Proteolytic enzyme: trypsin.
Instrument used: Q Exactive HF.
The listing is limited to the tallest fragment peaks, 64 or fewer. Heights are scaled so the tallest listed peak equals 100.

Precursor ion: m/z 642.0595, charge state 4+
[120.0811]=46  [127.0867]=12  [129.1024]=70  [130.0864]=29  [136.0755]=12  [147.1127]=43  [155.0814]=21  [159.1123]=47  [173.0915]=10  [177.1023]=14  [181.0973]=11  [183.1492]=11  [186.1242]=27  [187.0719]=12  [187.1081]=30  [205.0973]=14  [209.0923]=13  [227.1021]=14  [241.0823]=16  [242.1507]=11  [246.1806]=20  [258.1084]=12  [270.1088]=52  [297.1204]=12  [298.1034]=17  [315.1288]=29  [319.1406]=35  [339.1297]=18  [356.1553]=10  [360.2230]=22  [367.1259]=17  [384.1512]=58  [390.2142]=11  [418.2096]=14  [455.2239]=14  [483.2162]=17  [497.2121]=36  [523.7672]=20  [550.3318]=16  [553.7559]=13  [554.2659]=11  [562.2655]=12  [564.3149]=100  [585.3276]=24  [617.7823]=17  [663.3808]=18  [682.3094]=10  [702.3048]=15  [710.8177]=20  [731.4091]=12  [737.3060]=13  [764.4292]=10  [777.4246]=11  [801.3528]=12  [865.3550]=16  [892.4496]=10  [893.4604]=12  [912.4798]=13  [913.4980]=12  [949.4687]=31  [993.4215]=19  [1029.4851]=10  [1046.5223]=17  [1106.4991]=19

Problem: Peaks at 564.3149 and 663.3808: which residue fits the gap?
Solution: A gap of 99.0659 fits valine (V), residue mass 99.0684.

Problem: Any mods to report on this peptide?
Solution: Yep: oxidation on M4.

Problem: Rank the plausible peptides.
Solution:
* SVEM[+15.9949]HHQQLQEGVPGDNVGFNVK (0.98)

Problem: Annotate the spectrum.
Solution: 120.0811 imm. F, 127.0867 int(PG-CO), 129.1024 y1-H2O, 130.0864 y1-NH3, 147.1127 y1, 155.0814 int(PG), 159.1123 a2, 177.1023 int(GF-CO), 187.0719 int(EG), 187.1081 b2, 205.0973 int(GF), 242.1507 int(QL), 246.1806 y2, 258.1084 int(QE), 270.1088 int(PGD), 297.1204 int(QEG-H2O), 315.1288 int(QEG), 319.1406 int(GFN), 360.2230 y3, 384.1512 int(PGDN), 418.2096 int(NVGF), 483.2162 int(PGDNV), 497.2121 b8^2, 523.7672 y10^2, 553.7559 b9^2, 564.3149 y5, 617.7823 b10^2, 663.3808 y6, 682.3094 b11^2, 702.3048 b12-NH3^2, 710.8177 b12^2, 737.3060 b6, 777.4246 y7, 865.3550 b7, 892.4496 y8, 949.4687 y9, 993.4215 b8, 1029.4851 y10-NH3, 1046.5223 y10, 1106.4991 b9

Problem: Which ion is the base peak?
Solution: The peak at m/z 564.3149 is the ion y5, which here means the last 5 residues (GFNVK), charge 1+.